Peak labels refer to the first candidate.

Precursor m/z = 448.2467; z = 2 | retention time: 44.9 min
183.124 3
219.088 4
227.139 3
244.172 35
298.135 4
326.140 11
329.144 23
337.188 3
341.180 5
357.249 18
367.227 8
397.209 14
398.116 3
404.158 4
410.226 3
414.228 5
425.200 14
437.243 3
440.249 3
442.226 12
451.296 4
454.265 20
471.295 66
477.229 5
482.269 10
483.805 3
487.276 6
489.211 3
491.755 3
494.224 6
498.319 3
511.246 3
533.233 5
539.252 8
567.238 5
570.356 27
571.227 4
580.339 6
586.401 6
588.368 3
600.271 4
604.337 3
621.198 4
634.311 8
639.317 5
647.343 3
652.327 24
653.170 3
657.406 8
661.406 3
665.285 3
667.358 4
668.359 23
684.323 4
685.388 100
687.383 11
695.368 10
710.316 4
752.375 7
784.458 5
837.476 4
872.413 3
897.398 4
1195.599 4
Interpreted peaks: 357.249 y3 +LPK | 471.295 y4 +N | 570.356 y5 +V | 685.388 y6 +D | 784.458 y7 +V | 326.140 b3 +[Glu->pyro-Glu]-EVD | 425.200 b4 +V | 539.252 b5 +N | 652.327 b6 +L | 227.139 y2-NH3 | 454.265 y4-NH3 | 668.359 y6-NH3 | 634.311 b6-H2O | 298.135 a3 | 397.209 a4 | 329.144 int DVN
Suggested sequence: [Glu->pyro-Glu]-EVDVNLPK, probability 0.90
Modified residues: cyclisation to pyroglutamate on the N-terminus | Elemental formula: C40H66N10O13 | Precursor error: -2.5 ppm | Matched intensity: 59% | Species: Homo sapiens | Observed mass: 894.479 Da | Stretches of unproven order: P7-K8

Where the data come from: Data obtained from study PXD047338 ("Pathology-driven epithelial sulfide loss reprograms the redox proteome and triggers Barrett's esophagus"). Sample origin: Homo sapiens. The sample: material: esophageal biopsy. Enzyme: trypsin. Note that the instrument was timsTOF Pro 2.